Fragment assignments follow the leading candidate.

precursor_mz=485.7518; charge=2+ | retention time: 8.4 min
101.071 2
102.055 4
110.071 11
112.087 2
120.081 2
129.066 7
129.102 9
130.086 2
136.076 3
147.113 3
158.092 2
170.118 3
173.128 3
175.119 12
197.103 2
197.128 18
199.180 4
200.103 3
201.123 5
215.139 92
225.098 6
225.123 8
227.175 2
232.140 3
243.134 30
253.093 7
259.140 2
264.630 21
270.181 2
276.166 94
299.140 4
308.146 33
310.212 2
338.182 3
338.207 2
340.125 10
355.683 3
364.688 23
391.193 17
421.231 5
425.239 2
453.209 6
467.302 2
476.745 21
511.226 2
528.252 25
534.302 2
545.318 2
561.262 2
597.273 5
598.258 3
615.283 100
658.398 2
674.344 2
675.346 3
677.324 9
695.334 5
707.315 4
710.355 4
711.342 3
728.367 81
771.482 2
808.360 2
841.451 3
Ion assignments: y1 at 175.12, y2 at 276.17, y3 at 391.19, y4 at 528.25, y4++ at 264.63, y5 at 615.28, y5++ at 308.15, y6 at 728.37, y6++ at 364.69, y7 at 841.45, y7++ at 421.23, b2 at 243.13, b6 at 695.33, y1-NH3 at 158.09, y2-NH3 at 259.14, y4-NH3 at 511.23, y5-H2O at 597.27, y5-NH3 at 598.26, y5-H2O++ at 299.14, y6-H2O at 710.36, y6-NH3 at 711.34, y6-H2O++ at 355.68, b2-H2O at 225.12, b3-H2O at 338.21, b4-H2O at 425.24, b6-H2O at 677.32, a1 at 102.06, a2 at 215.14, parent-H2O++ at 476.75, int(IS-CO) at 173.13, int(SH-CO) at 197.10, int(II-CO) at 199.18, int(IS) at 201.12, int(SH) at 225.10, int(II) at 227.18, int(HD) at 253.09, int(ISH) at 338.18, int(SHD) at 340.13, int(ISHD) at 453.21, immonium H at 110.07, immonium R-NH3 at 112.09
Interpretation: EIISHDTR (confident)
PTMs: none; Theoretical neutral mass: 969.4880 Da; Mass error: +1.1 ppm; Explained intensity: 89%; Species: Homo sapiens; Precursor neutral mass: 969.489 Da

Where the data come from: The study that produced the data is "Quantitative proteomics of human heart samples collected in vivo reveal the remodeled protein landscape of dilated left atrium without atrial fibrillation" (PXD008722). Origin (species): Homo sapiens. Conditions of this sample: material: right atrium biopsy; clinical group: mitral valve regurgitation; fraction: 8. The sample was digested using trypsin. Instrument: Q Exactive; fragmentation: HCD.